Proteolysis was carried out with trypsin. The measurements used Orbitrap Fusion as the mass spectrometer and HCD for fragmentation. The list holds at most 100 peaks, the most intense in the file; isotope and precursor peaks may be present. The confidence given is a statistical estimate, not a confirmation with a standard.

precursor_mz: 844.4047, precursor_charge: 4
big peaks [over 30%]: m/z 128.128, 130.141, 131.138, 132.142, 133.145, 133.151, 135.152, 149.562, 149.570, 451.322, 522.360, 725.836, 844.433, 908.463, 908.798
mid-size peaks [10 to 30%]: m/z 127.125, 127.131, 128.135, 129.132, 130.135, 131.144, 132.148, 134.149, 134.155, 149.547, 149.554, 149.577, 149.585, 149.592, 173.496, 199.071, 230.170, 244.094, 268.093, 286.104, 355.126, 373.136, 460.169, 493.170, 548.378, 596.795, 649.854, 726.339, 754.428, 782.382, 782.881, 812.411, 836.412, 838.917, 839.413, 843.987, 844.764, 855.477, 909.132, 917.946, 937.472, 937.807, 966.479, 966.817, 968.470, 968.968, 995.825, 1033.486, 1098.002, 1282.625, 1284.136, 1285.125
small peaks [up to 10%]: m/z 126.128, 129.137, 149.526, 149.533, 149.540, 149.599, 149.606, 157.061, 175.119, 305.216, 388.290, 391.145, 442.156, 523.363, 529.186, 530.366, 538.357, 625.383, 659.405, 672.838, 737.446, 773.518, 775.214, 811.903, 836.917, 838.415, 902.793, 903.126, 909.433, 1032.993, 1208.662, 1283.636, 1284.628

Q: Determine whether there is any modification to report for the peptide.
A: Yes. Modification list: acetylation on the N-terminus, a TMTpro tag on K9 and a TMTpro tag on K24.

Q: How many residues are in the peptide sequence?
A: The peptide has 24 residues.

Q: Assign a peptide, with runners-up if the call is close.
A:
- (ac)-SSSSSSSPK(tmtpro)EETYEEDREFESQAK(tmtpro) [0.99]

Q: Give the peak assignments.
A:
- 451.322: y1 +K(tmtpro)
- 522.360: y2 +A
- 737.446: y4 +SQ
- 649.854: y8(2+)
- 836.412: y11(2+) +EED
- 917.946: y12(2+) +Y
- 968.470: y13(2+) +T
- 1032.993: y14(2+) +E
- 908.463: y17(3+) +PK(tmtpro)E
- 937.472: y18(3+) +S
- 966.479: y19(3+) +S
- 391.145: b4
- 909.433: y12-17(2+)
- 199.071: b2-18
- 286.104: b3-18
- 373.136: b4-18
- 460.169: b5-18
- 659.405: internal-PK(tmtpro)E
- 305.216: whole tag
- 126.128: tag reporter
- 127.125: tag reporter
- 127.131: tag reporter
- 128.128: tag reporter
- 128.135: tag reporter
- 129.132: tag reporter
- 129.137: tag reporter
- 130.135: tag reporter
- 130.141: tag reporter
- 131.138: tag reporter
- 131.144: tag reporter
- 132.142: tag reporter
- 132.148: tag reporter
- 133.145: tag reporter
- 133.151: tag reporter
- 134.149: tag reporter
- 134.155: tag reporter
- 135.152: tag reporter
- 523.363: y2 13C
- 836.917: y11(2+) 13C
- 908.798: y17(3+) 13C
- 909.132: y17(3+) 13C2
- 937.807: y18(3+) 13C
- 966.817: y19(3+) 13C
- 968.968: y13(2+) 13C
- 1033.486: y14(2+) 13C

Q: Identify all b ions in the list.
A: b4.